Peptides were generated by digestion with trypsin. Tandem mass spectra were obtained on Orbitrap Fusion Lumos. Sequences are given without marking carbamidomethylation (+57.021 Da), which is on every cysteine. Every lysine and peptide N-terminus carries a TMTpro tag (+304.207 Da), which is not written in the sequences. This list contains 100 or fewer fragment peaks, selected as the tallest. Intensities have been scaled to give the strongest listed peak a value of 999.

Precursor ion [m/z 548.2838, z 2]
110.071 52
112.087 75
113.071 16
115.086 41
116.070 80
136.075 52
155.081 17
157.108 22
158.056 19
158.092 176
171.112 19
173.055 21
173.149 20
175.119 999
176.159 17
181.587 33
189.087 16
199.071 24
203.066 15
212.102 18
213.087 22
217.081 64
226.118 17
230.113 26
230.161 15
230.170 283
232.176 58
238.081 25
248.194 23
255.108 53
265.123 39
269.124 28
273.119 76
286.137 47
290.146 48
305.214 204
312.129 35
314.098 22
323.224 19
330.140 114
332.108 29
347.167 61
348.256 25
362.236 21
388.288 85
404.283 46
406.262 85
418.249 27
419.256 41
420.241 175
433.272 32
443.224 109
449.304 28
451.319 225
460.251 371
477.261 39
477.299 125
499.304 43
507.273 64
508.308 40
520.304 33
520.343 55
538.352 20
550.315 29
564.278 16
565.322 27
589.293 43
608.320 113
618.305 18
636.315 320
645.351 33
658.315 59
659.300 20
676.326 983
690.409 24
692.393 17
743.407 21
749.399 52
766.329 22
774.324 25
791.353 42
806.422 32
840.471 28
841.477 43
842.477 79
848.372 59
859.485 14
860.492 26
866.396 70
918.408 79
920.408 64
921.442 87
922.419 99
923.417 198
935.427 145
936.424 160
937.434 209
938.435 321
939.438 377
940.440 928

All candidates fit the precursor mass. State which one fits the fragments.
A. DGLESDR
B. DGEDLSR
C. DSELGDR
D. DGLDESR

DSELGDR, candidate C.

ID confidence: 99%
Assignments: y1 at 175.119, y2 at 290.146, y3 at 347.167, y4 at 460.251, y5 at 589.293, y6 at 676.326, b1 at 420.241, b2 at 507.273, b3 at 636.315, b4 at 749.399, b5 at 806.422, b6 at 921.442, y1-H2O at 157.108, y1-NH3 at 158.092, y2-NH3 at 273.119, y3-NH3 at 330.140, y4-NH3 at 443.224, y6-H2O at 658.315, y6-NH3 at 659.300, b3-H2O at 618.305, a3 at 608.320, int. LG at 171.112, int. GD at 173.055, int. SE-CO at 189.087, int. SE-H2O at 199.071, int. SE at 217.081, int. LGD at 286.137, R-NH3 immonium at 112.087, whole tag at 305.214